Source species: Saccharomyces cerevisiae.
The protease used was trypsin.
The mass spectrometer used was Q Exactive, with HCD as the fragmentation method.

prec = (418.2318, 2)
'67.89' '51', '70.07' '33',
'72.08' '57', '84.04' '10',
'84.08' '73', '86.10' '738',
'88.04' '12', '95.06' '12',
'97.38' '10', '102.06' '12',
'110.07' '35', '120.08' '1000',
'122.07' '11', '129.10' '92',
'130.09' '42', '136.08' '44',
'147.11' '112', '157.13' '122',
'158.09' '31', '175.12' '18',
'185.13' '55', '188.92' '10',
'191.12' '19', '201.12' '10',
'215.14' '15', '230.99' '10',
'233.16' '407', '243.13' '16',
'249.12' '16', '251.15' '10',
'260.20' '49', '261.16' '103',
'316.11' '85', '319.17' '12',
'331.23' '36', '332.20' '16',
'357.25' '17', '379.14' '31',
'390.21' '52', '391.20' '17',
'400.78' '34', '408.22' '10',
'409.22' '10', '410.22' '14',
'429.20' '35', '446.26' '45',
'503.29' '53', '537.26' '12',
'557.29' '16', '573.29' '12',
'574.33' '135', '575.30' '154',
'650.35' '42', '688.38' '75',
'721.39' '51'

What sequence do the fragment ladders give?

Neutral precursor mass: 834.449 Da, from m/z 418.2318 at charge 2+.

y series | from C-terminus | start H2O + H+ (19.018):
y1 147.11: +128.09 = K
y2 260.20: +113.09 = L/I
y3 331.23: +71.03 = A
y4 446.26: +115.03 = D
y5 575.30: +129.04 = E
y6 688.38: +113.08 = L/I
Remainder from the last y ion to MH+: 147.08 = F

FLEDAIK matches; calculated mass 834.449 Da. These steps cannot tell L from I.

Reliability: 99%
Peak assignments: 147.11 [y1 +K] | 260.20 [y2 +I] | 331.23 [y3 +A] | 446.26 [y4 +D] | 575.30 [y5 +E] | 688.38 [y6 +L] | 261.16 [b2 +FL] | 129.10 [y1-H2O] | 130.09 [y1-NH3] | 557.29 [y5-H2O] | 233.16 [a2] | 157.13 [int AI-CO] | 185.13 [int AI] | 215.14 [int LE-CO] | 243.13 [int LE] | 316.11 [int EDA] | 429.20 [int LEDA] | 84.04 [imm(E-H2O)] | 84.08 [imm(K-NH3)] | 86.10 [imm(L/I)] | 88.04 [imm(D)] | 102.06 [imm(E)] | 120.08 [imm(F)]
Likely interfering peptide: LFALASGR, 2+, precursor 417.75. Ions: 175.12 [y1] | 319.17 [y3] | 332.20 [b3] | 390.21 [y4] | 503.29 [y5] | 574.33 [y6]